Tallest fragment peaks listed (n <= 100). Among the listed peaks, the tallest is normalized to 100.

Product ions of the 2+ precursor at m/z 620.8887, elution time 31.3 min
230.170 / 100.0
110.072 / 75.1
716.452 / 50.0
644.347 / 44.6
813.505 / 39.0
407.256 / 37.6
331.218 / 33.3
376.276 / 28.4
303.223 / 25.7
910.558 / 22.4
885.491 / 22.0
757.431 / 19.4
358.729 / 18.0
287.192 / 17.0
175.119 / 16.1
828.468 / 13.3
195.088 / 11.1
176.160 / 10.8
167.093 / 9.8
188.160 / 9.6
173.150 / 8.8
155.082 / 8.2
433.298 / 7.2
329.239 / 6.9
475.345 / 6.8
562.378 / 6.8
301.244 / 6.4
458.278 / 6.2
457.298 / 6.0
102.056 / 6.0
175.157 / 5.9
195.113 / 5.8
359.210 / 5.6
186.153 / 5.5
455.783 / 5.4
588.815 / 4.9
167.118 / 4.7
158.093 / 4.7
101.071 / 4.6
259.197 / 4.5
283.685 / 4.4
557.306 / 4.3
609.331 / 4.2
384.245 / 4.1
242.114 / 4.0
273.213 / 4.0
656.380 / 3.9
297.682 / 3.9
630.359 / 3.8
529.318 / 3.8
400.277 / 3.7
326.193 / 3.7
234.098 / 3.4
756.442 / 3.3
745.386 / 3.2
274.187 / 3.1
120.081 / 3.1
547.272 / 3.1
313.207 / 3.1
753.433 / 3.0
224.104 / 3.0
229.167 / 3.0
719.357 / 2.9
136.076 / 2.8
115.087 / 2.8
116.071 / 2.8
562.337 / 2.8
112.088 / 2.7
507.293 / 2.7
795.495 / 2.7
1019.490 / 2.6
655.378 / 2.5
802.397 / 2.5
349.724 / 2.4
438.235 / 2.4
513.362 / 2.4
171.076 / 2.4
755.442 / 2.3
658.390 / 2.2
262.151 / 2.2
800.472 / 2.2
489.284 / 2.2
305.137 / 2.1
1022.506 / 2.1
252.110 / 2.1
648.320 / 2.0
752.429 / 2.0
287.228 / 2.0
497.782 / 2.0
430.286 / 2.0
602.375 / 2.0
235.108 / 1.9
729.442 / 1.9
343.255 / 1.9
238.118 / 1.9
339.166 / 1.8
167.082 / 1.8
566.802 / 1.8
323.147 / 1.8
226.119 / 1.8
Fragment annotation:
y(1): 376.276
y(2): 475.345
y(3): 562.378
y(5): 716.452
y(5)++: 358.729
y(6): 813.505
y(6)++: 407.256
y(7): 910.558
y(7)++: 455.783
b(1): 331.218
y(4)-NH3: 602.375
y(5)-H2O++: 349.724
y(6)-H2O: 795.495
a(1): 303.223
a(2): 400.277
int PGS-H2O: 224.104
int PGS: 242.114
int PPGS: 339.166
int PPGSV: 438.235
tag ion: 230.170
Candidate peptides:
1. [TMT6plex]-TPPPGSVK[TMT6plex], probability 95%
Molecular formula: C51[13C]8H99N11[15N]2O15; Monoisotopic mass: 1239.7593 Da; Error: +2.9 ppm; Explained intensity: 45%; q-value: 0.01; Residues whose order the peaks leave open: P4-G5

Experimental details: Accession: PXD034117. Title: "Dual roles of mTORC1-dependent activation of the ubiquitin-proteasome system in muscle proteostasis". The material is from Mus musculus. enzyme=trypsin. Spectra from Q Exactive HF.